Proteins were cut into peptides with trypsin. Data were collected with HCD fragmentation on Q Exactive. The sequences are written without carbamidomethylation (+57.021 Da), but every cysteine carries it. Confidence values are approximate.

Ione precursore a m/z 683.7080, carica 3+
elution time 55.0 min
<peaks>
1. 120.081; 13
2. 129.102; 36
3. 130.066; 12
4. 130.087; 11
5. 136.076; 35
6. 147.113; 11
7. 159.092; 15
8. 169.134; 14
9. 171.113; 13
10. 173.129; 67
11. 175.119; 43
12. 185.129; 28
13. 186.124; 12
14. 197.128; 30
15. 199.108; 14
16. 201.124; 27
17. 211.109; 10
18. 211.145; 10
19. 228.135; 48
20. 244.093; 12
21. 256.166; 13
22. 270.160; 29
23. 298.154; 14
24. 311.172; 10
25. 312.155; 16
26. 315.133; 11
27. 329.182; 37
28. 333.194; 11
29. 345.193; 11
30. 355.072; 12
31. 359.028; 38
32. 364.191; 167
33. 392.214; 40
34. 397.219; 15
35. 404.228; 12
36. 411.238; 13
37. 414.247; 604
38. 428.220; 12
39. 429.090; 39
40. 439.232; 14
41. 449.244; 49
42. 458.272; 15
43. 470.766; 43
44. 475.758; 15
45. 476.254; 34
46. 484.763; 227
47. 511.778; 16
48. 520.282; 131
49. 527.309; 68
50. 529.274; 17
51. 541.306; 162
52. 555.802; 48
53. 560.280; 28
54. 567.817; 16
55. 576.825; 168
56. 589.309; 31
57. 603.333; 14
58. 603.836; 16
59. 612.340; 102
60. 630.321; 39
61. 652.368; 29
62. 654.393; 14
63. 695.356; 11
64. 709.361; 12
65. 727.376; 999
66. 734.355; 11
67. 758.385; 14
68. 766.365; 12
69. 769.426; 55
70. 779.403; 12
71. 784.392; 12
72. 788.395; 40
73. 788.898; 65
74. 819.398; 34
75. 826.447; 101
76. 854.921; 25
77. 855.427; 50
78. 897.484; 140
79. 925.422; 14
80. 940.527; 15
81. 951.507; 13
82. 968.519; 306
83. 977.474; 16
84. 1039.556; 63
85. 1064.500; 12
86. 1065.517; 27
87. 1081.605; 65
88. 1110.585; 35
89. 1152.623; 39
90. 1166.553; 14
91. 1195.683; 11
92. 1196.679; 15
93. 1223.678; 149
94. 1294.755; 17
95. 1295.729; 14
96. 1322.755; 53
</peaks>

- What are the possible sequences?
    LSTRPVDQALAAVPTDPAAR - 99%

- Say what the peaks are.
  727.376 is y7+; 414.247 is y4+; 968.519 is b9+; 484.763 is b9++; 576.825 is b11++; 364.191 is y7++; 541.306 is b10++; 1223.678 is b12+; 897.484 is b8+; 612.340 is b12++; 826.447 is y8+; 173.129 is a2+; 1081.605 is b10+; 769.426 is b7+; 1322.755 is b13+; 449.244 is b8++; 175.119 is y1+; 630.321 is y6+; 476.254 is b9-NH3++; 197.128 is internal-PV; 185.129 is internal-AL; 201.124 is b2+; 529.274 is y5+; 1294.755 is a13+; 312.155 is internal-PVD; 567.817 is b11-H2O++; 603.836 is b12-H2O++ iso1; 458.272 is b4+; 940.527 is a9+; 397.219 is y4-NH3+; 1196.679 is a12+ iso1; 475.758 is b9-H2O++; 654.393 is b6+; 603.333 is b12-H2O++; 199.108 is internal-PT; 169.134 is internal-PV-CO; 256.166 is internal-ALA; 171.113 is internal-AV; 709.361 is y7-H2O+; 244.093 is internal-DQ; 1195.683 is a12+; 315.133 is internal-DQA

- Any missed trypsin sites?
  No missed sites.

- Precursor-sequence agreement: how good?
  The m/z calculates to 683.7078, so the error is +0.4 ppm.